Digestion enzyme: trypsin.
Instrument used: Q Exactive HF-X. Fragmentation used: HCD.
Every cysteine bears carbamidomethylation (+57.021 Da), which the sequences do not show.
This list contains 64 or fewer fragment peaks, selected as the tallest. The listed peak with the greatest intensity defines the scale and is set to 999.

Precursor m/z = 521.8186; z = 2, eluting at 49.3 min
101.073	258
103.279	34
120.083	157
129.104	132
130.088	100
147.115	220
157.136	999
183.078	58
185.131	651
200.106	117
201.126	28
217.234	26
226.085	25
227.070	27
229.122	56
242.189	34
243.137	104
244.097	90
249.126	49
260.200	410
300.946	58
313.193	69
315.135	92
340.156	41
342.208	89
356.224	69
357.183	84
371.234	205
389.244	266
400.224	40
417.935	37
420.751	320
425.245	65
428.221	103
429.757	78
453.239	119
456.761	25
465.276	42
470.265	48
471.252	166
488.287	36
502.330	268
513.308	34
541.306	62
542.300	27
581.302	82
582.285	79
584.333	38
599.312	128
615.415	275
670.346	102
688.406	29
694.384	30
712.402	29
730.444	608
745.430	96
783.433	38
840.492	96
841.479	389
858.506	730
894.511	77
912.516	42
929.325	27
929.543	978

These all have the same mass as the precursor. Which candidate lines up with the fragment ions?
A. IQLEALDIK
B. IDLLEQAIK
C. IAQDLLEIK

Option C, IAQDLLEIK. Totals of matched b and y ions: 5 for A, 9 for B and 15 for C.

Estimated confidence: 99%
Fragment matches: 101.073 imm(Q) | 129.104 y1-H2O | 130.088 y1-NH3 | 147.115 y1 | 157.136 a2 | 185.131 b2 | 200.106 AQ internal | 201.126 DL-CO internal | 229.122 DL internal | 242.189 y2-H2O | 243.137 LE internal | 244.097 QD internal | 260.200 y2 | 313.193 b3 | 315.135 AQD internal | 342.208 DLL internal | 356.224 LLE internal | 357.183 QDL internal | 371.234 y3-H2O | 389.244 y3 | 400.224 a4 | 420.751 y7-H2O^2 | 428.221 b4 | 429.757 y7^2 | 456.761 y8-NH3^2 | 465.276 y8^2 | 470.265 QDLL internal | 471.252 DLLE internal | 502.330 y4 | 513.308 p-NH3^2 | 541.306 b5 | 615.415 y5 | 730.444 y6 | 783.433 b7 | 840.492 y7-H2O | 841.479 y7-NH3 | 858.506 y7 | 912.516 y8-NH3 | 929.543 y8